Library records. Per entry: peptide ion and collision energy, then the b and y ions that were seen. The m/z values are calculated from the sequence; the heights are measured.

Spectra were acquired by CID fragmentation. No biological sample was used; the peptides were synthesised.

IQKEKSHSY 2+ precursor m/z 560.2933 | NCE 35
182.081 9 y1
242.150 33 b2
269.113 12 y2
370.245 6 b3
406.172 9 y3
426.240 24 b7 2+
439.722 21 y7 2+
469.756 100 b8 2+
493.204 15 y4
499.287 18 b4
503.751 15 y8 2+
621.299 18 y5
627.382 9 b5
714.414 6 b6
750.342 36 y6
851.473 24 b7
878.437 76 y7
938.505 6 b8

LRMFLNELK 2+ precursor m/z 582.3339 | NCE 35
260.197 25 y2
270.192 3 b2
389.239 2 y3
452.739 6 b7 2+
503.282 5 y4
525.792 2 y8 2+
548.301 5 b4
616.366 3 y5
661.385 12 b5
763.435 3 y6
775.428 13 b6
894.475 11 y7
904.471 100 b7
1017.555 44 b8

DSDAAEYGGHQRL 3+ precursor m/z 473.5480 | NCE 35
203.066 10 b2
288.203 2 y2
305.675 2 y5 2+
318.093 8 b3
334.185 4 y6 2+
389.130 9 b4
416.262 33 y3
460.167 5 b5
480.238 17 y8 2+
502.191 3 b10 2+
515.757 49 y9 2+
551.275 39 y10 2+
553.320 2 y4
566.221 11 b11 2+
589.210 2 b6
608.789 100 y11 2+
610.342 19 y5
644.271 38 b12 2+
652.305 6 y12 2+
667.363 3 y6

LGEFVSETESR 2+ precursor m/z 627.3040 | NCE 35
262.151 7 y2
300.155 9 b3
354.662 1 y6 2+
391.194 6 y3
447.224 13 b4
477.730 1 y8 2+
492.241 18 y4
542.251 4 y9 2+
546.292 27 b5
570.762 3 y10 2+
621.284 3 y5
708.316 100 y6
762.367 4 b7
807.384 37 y7
863.415 4 b8
954.453 22 y8
992.457 5 b9
1083.495 2 y9
1140.517 4 y10

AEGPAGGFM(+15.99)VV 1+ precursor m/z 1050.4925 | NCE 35
364.190 1 y3
483.220 2 b6
511.258 2 y4
540.241 5 b7
568.280 1 y5
625.301 13 y6
687.310 18 b8
696.339 1 y7
793.391 28 y8
834.345 27 b9
850.413 100 y9
933.413 100 b10
979.455 2 y10

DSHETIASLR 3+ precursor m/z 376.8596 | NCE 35
175.119 13 y1
188.121 4 y3 2+
223.640 32 y4 2+
280.182 6 y5 2+
285.611 5 b5 2+
288.203 8 y2
340.125 4 b3
342.153 48 b6 2+
421.188 4 b8 2+
446.272 100 y4
463.756 1 y8 2+
469.168 1 b4
559.356 1 y5
570.215 18 b5
683.299 17 b6
754.337 1 b7

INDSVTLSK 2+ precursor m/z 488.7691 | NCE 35
147.113 1 y1
228.134 26 b2
234.145 8 y2
343.161 12 b3
347.229 6 y3
430.193 4 b4
432.227 3 y8 2+
448.277 24 y4
529.262 4 b5
547.345 14 y5
630.309 1 b6
634.377 23 y6
743.393 3 b7
749.404 100 y7
863.447 34 y8

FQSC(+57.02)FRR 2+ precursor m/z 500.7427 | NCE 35
175.119 40 y1
276.134 53 b2
319.663 5 y4 2+
331.220 5 y2
363.166 33 b3
413.687 5 b6 2+
427.208 24 y6 2+
478.288 100 y3
523.197 2 b4
638.319 7 y4
670.265 2 b5
725.351 26 y5
826.366 66 b6
853.410 2 y6

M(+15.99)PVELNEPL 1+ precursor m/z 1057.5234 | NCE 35
344.164 2 b3
473.206 7 b4
585.324 7 y5
586.291 10 b5
700.333 10 b6
714.367 9 y6
813.435 3 y7
829.376 100 b7
910.488 1 y8
926.429 3 b8